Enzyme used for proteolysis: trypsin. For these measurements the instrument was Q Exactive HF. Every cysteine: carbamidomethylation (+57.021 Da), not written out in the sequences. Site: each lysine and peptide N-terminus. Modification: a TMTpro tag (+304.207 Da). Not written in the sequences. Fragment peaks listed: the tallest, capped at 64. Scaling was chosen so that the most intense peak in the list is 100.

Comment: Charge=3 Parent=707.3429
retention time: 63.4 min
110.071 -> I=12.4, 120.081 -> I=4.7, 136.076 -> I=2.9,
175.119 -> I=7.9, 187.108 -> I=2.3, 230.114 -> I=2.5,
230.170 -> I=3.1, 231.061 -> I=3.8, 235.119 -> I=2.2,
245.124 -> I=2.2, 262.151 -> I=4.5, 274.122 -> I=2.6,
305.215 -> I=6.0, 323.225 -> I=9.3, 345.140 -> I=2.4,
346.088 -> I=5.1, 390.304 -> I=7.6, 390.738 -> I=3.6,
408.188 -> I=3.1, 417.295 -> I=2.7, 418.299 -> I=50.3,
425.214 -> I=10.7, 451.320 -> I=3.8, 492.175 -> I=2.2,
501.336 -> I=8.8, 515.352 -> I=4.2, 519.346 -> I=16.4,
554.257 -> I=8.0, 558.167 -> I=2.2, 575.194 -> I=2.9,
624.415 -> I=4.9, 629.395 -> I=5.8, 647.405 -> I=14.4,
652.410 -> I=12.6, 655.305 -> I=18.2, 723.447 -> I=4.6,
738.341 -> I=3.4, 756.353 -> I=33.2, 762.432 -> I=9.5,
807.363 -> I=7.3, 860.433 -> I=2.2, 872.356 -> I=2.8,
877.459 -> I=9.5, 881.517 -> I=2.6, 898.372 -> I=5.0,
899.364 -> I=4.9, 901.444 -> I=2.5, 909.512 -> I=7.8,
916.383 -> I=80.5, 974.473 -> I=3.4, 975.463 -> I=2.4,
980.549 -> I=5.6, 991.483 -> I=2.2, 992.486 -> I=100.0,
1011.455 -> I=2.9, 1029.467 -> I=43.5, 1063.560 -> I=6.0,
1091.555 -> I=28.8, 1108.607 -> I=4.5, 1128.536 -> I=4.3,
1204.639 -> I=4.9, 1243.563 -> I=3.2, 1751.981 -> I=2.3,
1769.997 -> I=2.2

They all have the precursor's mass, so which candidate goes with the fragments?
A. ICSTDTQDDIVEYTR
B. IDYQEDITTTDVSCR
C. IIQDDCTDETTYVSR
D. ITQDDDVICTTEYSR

Candidate D, ITQDDDVICTTEYSR.

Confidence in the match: confident
What each peak is:
y1	175.119
y2	262.151
y3	425.214
y4	554.257
y5	655.305
y6	756.353
y7	916.383
y8	1029.467
y9	1128.536
y10	1243.563
b1	418.299
b2	519.346
b3	647.405
b4	762.432
b5	877.459
b6	992.486
b7	1091.555
b8	1204.639
y2-NH3	245.124
y3-NH3	408.188
y6-H2O	738.341
y7-H2O	898.372
y7-NH3	899.364
y8-H2O	1011.455
b2-H2O	501.336
b3-H2O	629.395
b5-NH3	860.433
b6-H2O	974.473
b6-NH3	975.463
a1	390.304
a7	1063.560
internal-TQ	230.114
internal-DD	231.061
internal-IC	274.122
internal-TQD	345.140
internal-DDD	346.088
internal-CTTE	492.175
Imm-Y	136.076
intact tag	305.215